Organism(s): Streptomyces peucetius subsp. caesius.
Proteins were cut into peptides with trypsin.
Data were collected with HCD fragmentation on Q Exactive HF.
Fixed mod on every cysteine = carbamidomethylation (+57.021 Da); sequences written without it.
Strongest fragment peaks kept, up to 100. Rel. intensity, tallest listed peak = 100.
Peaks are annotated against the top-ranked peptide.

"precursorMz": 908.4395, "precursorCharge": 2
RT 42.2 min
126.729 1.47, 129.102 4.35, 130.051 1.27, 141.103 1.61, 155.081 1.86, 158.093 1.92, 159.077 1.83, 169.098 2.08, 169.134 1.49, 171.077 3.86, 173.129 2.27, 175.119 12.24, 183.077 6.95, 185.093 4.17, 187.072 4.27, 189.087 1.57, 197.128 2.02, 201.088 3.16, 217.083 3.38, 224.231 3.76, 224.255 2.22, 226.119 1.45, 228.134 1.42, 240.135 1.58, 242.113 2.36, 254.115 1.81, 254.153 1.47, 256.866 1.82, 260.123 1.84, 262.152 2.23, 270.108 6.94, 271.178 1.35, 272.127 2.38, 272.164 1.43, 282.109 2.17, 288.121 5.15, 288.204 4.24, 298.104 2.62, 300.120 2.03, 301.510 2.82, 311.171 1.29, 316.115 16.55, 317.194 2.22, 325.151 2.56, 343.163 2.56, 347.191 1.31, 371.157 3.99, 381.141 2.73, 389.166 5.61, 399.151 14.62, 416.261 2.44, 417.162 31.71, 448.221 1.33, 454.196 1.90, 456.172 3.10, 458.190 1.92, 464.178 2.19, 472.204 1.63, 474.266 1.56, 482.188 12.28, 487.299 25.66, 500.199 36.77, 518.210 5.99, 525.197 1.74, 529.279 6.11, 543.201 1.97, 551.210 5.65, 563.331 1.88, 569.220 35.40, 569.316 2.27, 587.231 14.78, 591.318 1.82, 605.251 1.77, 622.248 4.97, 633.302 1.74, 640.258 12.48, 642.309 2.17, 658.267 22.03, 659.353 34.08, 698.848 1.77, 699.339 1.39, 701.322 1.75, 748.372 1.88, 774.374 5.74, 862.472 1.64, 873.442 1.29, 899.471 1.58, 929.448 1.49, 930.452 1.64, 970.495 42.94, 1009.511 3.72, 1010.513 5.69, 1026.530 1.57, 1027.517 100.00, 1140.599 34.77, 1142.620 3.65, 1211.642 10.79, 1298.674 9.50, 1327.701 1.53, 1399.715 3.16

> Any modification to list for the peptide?
Yes, report acetylation on the N-terminus.

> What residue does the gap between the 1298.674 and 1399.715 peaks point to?
The spacing of 101.041 matches threonine (T), whose residue mass is 101.048.

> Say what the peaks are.
mz,ion
175.119,y1+
288.204,y2+
416.261,y3+
487.299,y4+
659.353,y6+
774.374,y7+
873.442,y8+
970.495,y9+
1027.517,y10+
1140.599,y11+
1211.642,y12+
1298.674,y13+
1399.715,y14+
130.051,b1+
201.088,b2+
316.115,b3+
417.162,b4+
518.210,b5+
158.093,y1-NH3+
271.178,y2-NH3+
1009.511,y10-H2O+
183.077,b2-H2O+
298.104,b3-H2O+
399.151,b4-H2O+
500.199,b5-H2O+
587.231,b6-H2O+
658.267,b7-H2O+
288.121,a3+
389.166,a4+
155.081,int GP
159.077,int SA
169.134,int PV-CO
171.077,int TS-H2O
187.072,int AD
189.087,int TS
197.128,int PV
217.083,int DT
242.113,int TSA-H2O
260.123,int TSA
272.127,int VDG

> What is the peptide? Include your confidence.
[Acetyl]-SADTTSAIGPVDGDAQLR 0.99